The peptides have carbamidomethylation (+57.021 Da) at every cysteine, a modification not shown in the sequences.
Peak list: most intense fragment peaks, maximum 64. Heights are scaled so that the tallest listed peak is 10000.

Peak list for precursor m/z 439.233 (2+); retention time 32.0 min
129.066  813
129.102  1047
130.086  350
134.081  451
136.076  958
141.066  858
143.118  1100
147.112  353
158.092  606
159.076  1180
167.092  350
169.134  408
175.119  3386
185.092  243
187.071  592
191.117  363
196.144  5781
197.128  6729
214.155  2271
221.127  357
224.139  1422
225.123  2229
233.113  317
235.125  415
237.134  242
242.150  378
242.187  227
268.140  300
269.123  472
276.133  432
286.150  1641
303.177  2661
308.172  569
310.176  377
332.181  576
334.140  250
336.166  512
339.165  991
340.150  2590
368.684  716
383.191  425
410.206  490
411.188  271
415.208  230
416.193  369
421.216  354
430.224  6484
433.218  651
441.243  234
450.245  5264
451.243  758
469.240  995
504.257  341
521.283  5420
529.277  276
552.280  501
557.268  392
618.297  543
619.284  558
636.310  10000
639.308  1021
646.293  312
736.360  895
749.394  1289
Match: QLDAFQR
Reliability: 99%
Calculated monoisotopic mass: 876.4454 Da
Matched intensity: 63%
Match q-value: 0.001
From protein: Filensin (BFSP1, Q12934)
Location: 71-77
Protein's organism: Homo sapiens
Explained peaks:
158.092,y1-NH3
159.076,DA-CO internal
175.119,y1
187.071,DA internal
214.155,a2
224.139,b2-H2O
225.123,b2-NH3
242.150,b2
276.133,FQ internal
286.150,y2-NH3
303.177,y2
334.140,DAF internal
339.165,b3-H2O
340.150,b3-NH3
410.206,b4-H2O
411.188,b4-NH3
430.224,p-H2O^2
433.218,y3-NH3
450.245,y3
504.257,y4-NH3
521.283,y4
557.268,b5-H2O
618.297,y5-H2O
619.284,y5-NH3
636.310,y5
749.394,y6

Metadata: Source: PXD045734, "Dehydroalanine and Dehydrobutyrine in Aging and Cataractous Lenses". In terms of species, the sample is from Homo sapiens. Conditions of this sample: material: lens fiber cells; extract: urea-insoluble fraction; lens region: inner nucleus. The protease here was trypsin. These are HCD spectra acquired on Q Exactive.